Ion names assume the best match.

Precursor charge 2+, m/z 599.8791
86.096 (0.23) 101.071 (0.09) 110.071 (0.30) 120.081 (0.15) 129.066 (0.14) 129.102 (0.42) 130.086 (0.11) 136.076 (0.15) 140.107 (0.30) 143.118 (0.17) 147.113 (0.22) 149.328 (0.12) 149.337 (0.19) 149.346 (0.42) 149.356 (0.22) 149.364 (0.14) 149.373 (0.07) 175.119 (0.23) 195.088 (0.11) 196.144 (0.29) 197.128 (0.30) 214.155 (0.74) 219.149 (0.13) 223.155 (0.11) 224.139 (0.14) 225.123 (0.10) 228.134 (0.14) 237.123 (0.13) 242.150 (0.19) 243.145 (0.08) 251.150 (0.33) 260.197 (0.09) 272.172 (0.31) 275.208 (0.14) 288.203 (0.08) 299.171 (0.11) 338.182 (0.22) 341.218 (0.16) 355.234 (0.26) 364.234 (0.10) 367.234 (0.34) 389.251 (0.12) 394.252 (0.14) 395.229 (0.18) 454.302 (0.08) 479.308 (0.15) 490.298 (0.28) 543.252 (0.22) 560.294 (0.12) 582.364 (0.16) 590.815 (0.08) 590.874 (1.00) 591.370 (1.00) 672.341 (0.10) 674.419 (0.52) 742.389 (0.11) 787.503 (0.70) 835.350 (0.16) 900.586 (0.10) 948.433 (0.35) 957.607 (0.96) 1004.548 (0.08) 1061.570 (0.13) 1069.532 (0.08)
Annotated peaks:
- y_1 +K, 147.113
- y_2 +K, 275.208
- y_3 +N, 389.251
- y_4 +T, 490.298
- y_5 +K(+56.03), 674.419
- y_6 +I, 787.503
- y_6++, 394.252
- y_7 +I, 900.586
- y_8 +G, 957.607
- y_8++, 479.308
- b_2 +QI, 242.150
- b_3 +G, 299.171
- b_6++ +IIK(+56.03), 355.234
- y_1-H2O, 129.102
- y_1-NH3, 130.086
- b_2-H2O, 224.139
- b_2-NH3, 225.123
- b_4-NH3, 395.229
- a_1, 101.071
- a_2, 214.155
- prec-H2O++, 590.874
- prec-NH3++, 591.370
- int. NK, 243.145
- Imm-L/I, 86.096
Candidates, best first:
* QIGIIK(+56.03)TNKK (prob. 90%)
Formula: C54H99N15O15
Error: -0.7 ppm
Order taken from the database: Q1-I2

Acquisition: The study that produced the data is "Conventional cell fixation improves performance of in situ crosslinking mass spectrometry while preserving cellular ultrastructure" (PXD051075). Organisms in this study: Escherichia coli and Homo sapiens. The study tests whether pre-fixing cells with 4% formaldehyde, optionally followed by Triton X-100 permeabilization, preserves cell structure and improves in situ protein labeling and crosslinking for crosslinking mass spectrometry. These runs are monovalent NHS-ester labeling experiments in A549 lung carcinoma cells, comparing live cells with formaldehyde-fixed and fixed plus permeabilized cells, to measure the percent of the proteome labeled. Conditions of this sample: strain: A549; material: cells; treatment: no fixation; dose: 1 mM labeling reagent; time: 30 min labeling; medium: Ham's F-12K with 10% FBS. Proteolytic enzyme: trypsin. Which instrument and fragmentation? Orbitrap Eclipse and HCD.